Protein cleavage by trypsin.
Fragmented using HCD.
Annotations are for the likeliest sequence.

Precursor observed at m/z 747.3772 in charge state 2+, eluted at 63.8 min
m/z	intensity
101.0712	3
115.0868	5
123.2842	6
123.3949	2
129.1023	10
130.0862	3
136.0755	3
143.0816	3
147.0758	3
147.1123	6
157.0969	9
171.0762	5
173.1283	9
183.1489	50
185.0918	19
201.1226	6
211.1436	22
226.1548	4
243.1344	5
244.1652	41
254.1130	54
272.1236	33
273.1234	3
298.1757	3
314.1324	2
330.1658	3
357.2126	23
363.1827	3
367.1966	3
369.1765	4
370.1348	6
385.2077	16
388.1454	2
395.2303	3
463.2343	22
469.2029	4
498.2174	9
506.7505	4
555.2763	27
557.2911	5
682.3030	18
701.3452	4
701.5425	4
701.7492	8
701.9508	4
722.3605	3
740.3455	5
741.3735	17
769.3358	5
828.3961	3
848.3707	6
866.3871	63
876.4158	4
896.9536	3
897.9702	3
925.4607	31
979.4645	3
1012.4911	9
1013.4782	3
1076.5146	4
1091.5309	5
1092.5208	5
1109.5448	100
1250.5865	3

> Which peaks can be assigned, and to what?
129.1023 y1-H2O; 130.0862 y1-NH3; 147.0758 a2; 147.1123 y1; 157.0969 internal SP-CO; 183.1489 internal PI-CO; 185.0918 internal SP; 211.1436 internal PI; 226.1548 y2-H2O; 244.1652 y2; 254.1130 b3-H2O; 272.1236 b3; 298.1757 internal SPI; 314.1324 internal PTD; 357.2126 a4; 367.1966 b4-H2O; 369.1765 internal PSPS; 385.2077 b4; 395.2303 internal SPIP; 463.2343 y9 2+; 498.2174 internal PSPTD; 506.7505 y10 2+; 555.2763 y11 2+; 557.2911 y5; 741.3735 y7; 925.4607 y9; 1012.4911 y10; 1091.5309 y11-H2O; 1092.5208 y11-NH3; 1109.5448 y11; 1250.5865 b13

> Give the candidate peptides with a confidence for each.
SSPIPSPSPSPTDPK
Match probability: 98%
Next best: n/a